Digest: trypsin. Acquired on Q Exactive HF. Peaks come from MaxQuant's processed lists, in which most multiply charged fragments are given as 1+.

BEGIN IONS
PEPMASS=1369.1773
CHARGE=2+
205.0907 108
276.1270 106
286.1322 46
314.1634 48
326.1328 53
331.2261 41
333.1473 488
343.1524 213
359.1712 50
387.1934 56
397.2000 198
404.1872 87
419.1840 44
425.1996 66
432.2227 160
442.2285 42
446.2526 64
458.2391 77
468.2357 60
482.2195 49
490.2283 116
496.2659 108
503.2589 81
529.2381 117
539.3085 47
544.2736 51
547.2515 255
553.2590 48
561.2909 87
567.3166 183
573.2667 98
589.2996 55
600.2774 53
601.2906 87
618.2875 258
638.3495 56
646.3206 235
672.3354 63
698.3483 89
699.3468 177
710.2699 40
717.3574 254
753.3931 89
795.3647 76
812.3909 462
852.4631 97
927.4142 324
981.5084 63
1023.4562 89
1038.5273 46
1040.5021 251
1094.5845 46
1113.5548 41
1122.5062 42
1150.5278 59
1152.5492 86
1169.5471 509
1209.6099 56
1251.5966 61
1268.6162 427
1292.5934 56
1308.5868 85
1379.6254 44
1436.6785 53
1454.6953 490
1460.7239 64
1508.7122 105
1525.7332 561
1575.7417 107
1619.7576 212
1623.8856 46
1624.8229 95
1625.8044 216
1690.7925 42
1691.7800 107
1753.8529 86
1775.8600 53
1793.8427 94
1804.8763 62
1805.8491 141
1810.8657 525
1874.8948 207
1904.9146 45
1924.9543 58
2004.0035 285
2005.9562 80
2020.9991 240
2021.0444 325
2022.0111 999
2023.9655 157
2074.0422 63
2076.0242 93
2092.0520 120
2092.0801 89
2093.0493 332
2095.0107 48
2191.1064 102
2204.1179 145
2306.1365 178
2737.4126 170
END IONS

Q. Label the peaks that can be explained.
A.
y5	561.2909
y6 +H	698.3483
y7 +N	812.3909
y8 +D	927.4142
y9 +I	1040.5021
y10 +E	1169.5471
y11 +V	1268.6162
y12 +W	1454.6953
y13 +A	1525.7332
y15 +EV	1753.8529
y16 +G	1810.8657
y18 +PI	2020.9991
y19 +A	2092.0520
y20 +V	2191.1064
y21 +D	2306.1365
b4	432.2227
b5 +D	547.2515
b6 +V	646.3206
b7 +A	717.3574
b11	1113.5548
y7-NH3	795.3647
y11-NH3	1251.5966
y12-H2O	1436.6785
y13-NH3	1508.7122
y16-NH3	1793.8427
y19-H2O	2074.0422
b5-H2O	529.2381
b7-H2O	699.3468
b19-H2O	2022.0111
internal QVDV	442.2285
internal FQVD	490.2283
internal PIGEVA	567.3166

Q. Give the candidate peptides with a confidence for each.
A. GFQVDVAPIGEVAWVEIDNHDDLAK [0.99]

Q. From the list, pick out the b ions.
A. b4, b5, b6, b7 and b11.

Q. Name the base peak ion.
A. The ion at m/z 2022.0111 is b19-H2O, corresponding to the first 19 residues (GFQVDVAPIGEVAWVEIDN), charge 1+ after loss of water.

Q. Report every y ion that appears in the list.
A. y5, y6, y7, y8, y9, y10, y11, y12, y13, y15, y16, y18, y19, y20 and y21.